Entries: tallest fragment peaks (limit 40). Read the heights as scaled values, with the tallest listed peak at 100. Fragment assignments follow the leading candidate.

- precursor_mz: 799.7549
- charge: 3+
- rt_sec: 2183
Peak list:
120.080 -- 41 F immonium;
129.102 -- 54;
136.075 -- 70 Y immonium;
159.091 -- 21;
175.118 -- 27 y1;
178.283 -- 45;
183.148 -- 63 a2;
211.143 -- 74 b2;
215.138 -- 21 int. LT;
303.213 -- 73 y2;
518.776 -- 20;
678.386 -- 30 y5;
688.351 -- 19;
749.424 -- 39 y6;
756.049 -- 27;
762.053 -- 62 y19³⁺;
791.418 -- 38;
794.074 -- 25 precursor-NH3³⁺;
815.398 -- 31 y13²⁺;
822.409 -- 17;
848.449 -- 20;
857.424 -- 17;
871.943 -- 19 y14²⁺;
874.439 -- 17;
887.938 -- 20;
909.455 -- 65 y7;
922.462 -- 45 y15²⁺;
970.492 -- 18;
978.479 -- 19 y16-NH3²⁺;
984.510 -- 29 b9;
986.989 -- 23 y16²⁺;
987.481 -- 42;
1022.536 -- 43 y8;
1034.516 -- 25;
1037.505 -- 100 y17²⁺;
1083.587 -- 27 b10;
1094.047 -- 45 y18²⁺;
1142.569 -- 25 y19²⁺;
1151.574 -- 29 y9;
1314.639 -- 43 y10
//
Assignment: LPLTETISEVYELC(cam)AFLDKR (high)
Molecular formula: C108H173N25O34S | Cleavages seen: 16 of 19 | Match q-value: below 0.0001 | Protein match: BTB/POZ domain-containing protein KCTD19 (Kctd19, Q562E2) | Location: 337-356 | Organism: Mus musculus | Order not shown by the fragments: S8-E9, F16-D18

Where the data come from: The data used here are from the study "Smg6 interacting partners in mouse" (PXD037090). Material from Mus musculus was analysed. Enzymatic digestion was performed using trypsin. Run on LTQ Orbitrap Elite, fragmented with HCD.